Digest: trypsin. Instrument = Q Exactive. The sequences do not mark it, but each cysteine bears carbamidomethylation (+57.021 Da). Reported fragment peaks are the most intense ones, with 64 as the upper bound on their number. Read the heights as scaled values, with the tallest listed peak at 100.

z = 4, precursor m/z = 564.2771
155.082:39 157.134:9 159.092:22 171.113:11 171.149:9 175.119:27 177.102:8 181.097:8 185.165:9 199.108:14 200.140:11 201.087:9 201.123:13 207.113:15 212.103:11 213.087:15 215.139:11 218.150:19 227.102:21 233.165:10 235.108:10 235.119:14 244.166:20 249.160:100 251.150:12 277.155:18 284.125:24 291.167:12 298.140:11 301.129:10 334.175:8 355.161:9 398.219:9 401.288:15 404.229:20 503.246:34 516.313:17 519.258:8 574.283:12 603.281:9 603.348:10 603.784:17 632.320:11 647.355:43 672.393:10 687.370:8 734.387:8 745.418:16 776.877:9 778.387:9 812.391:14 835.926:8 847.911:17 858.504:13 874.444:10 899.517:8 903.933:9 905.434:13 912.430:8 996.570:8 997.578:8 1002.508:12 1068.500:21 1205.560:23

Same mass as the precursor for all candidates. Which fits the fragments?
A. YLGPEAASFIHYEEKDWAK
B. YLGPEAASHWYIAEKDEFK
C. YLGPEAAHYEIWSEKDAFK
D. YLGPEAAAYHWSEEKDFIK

Best fit: A

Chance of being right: 0.99
Explained peaks: imm W 159.092 | y_2-H2O 200.140 | y_2-NH3 201.123 | y_2 218.150 | a_2 249.160 | b_2 277.155 | internal GPE 284.125 | internal PEA 298.140 | b_3 334.175 | internal GPEA 355.161 | internal FIH 398.219 | y_3 404.229 | y_4 519.258 | y_9^2 603.281 | y_5 647.355 | y_12^2 776.877 | y_13^2 812.391 | y_14^2 847.911 | y_15-NH3^2 903.933 | y_7 905.434 | y_15^2 912.430 | y_8 1068.500 | y_9 1205.560